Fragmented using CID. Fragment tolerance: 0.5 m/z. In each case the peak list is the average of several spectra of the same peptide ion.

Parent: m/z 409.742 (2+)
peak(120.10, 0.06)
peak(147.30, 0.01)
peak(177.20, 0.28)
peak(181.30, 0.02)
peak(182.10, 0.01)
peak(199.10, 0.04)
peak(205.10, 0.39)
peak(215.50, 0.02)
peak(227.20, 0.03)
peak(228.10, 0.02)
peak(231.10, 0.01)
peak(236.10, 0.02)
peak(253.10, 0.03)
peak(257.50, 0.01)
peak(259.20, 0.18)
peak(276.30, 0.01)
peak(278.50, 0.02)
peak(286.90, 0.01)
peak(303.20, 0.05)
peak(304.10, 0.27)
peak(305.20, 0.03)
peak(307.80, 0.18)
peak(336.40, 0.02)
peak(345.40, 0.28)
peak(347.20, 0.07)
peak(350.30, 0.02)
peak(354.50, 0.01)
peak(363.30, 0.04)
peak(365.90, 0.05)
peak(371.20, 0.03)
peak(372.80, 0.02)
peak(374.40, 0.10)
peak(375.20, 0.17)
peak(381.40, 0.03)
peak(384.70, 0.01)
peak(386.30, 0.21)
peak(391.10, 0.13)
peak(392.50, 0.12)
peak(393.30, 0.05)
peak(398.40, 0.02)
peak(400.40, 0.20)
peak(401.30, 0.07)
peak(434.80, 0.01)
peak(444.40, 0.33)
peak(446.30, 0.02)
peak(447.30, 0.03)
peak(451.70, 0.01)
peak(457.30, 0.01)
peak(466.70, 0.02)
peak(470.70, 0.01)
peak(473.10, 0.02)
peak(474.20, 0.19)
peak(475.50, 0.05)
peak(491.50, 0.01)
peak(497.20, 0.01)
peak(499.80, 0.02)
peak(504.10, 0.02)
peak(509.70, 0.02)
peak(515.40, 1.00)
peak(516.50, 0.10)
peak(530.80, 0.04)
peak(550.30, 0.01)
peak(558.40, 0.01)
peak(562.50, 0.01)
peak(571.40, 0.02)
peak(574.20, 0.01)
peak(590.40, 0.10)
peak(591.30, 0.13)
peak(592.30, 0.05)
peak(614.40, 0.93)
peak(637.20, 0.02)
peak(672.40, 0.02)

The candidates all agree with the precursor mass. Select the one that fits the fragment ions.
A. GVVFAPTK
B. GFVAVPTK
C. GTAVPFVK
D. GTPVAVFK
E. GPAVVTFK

Candidate B: GFVAVPTK.

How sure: 0.99
Identified fragments: {"y5": 515.40, "y6": 614.40, "b2": 205.10, "y4": 444.40, "y3": 345.40, "a2": 177.20, "b3": 304.10, "b5": 474.20, "y6 2+": 307.80, "b4": 375.20, "y5 isotope": 516.50, "a4": 347.20, "imm. F": 120.10, "b7": 672.40, "b6": 571.40, "a5": 446.30}